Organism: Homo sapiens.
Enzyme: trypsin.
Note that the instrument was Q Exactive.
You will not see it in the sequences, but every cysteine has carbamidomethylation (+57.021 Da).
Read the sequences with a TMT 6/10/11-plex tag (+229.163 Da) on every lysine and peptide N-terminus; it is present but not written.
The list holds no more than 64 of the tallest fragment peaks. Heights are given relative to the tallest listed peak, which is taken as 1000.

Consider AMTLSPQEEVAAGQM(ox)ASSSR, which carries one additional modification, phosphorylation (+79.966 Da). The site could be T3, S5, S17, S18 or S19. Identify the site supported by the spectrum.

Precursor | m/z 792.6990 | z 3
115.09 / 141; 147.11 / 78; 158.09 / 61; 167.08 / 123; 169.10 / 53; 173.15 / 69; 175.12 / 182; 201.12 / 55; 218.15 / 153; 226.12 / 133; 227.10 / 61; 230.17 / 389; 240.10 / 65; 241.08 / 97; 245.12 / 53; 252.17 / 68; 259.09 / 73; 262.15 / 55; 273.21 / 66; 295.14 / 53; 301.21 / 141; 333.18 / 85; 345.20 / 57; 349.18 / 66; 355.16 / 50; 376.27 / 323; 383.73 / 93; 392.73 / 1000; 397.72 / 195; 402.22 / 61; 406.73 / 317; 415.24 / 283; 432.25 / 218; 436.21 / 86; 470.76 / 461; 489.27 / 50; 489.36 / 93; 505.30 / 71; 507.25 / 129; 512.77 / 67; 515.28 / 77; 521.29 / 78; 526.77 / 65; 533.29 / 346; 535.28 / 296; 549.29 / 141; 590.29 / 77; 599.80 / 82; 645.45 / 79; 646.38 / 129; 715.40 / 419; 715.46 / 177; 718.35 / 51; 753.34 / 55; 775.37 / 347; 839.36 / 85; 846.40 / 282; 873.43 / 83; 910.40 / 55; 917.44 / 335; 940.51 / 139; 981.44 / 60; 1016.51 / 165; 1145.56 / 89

Looking at b3 at 533.29 and b4 at 646.38, the match is with S5, not with T3. Ion evidence (y4 at 436.21, y5 at 507.25 and y8 at 839.36) fits S5, not S17. y4 at 436.21, y5 at 507.25 and y8 at 839.36: consistent with S5, not with S18. It is on S5, making the peptide AMTLS(ph)PQEEVAAGQM(ox)ASSSR.

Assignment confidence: 0.99
Ions assigned:
- 158.09: y1-NH3
- 175.12: y1
- 230.17: whole tag
- 245.12: y2-NH3
- 262.15: y2
- 273.21: a1
- 301.21: b1
- 349.18: y3
- 355.16: internal PQE
- 432.25: b2
- 436.21: y4
- 505.30: a3
- 507.25: y5
- 515.28: b3-H2O
- 533.29: b3
- 590.29: y6-CH4SO
- 646.38: b4
- 715.40: b5-H3PO4
- 718.35: y7-CH4SO
- 775.37: y8-CH4SO
- 839.36: y8
- 846.40: y9-CH4SO
- 910.40: y9
- 917.44: y10-CH4SO
- 940.51: b7-H3PO4
- 981.44: y10
- 1016.51: y11-CH4SO